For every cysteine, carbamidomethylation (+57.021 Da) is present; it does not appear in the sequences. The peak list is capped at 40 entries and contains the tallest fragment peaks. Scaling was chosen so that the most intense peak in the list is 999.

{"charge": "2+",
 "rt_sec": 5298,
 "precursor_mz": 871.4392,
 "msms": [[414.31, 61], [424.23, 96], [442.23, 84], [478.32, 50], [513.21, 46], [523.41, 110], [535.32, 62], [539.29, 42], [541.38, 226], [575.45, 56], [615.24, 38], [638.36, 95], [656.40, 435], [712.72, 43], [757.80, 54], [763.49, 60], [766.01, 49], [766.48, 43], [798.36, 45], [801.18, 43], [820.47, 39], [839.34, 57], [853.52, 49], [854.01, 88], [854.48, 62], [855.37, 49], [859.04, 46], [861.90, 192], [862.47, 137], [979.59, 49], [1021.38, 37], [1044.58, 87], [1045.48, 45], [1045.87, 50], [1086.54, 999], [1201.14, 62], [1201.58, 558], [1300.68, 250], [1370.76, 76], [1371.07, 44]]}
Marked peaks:
mz,ion
575.45,y_5
763.49,y_7 +GM
1086.54,y_10 +PPE
1201.58,y_11 +D
1300.68,y_12 +V
442.23,b_5
541.38,b_6 +V
656.40,b_7 +D
979.59,b_10 +PPE
424.23,b_5-18
523.41,b_6-18
638.36,b_7-18
414.31,a_5
862.47,precursor-18(2+)
Likeliest peptide: AGVTLVDPPEGMELSAR
Assignment confidence: 90%
Other contenders: none in contention
Modifications: none
Matched intensity: 68%
Source protein: GCK domain-containing protein (AB1Y20_016786, A0AB34IBZ2)
Position in protein: 229-245
Organism: Prymnesium parvum
Observed mass: 1740.864 Da

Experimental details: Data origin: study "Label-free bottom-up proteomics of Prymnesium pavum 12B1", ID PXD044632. Species: Prymnesium parvum. Sample conditions: strain: 12B1; material: lyophilized cell pellet; extract: tryptic peptides (urea/SDS lysate). Proteolysis was carried out with trypsin. The instrument was Orbitrap Fusion, and the fragmentation method was CID. Fragments were measured at unit resolution, so match them within 0.5 m/z.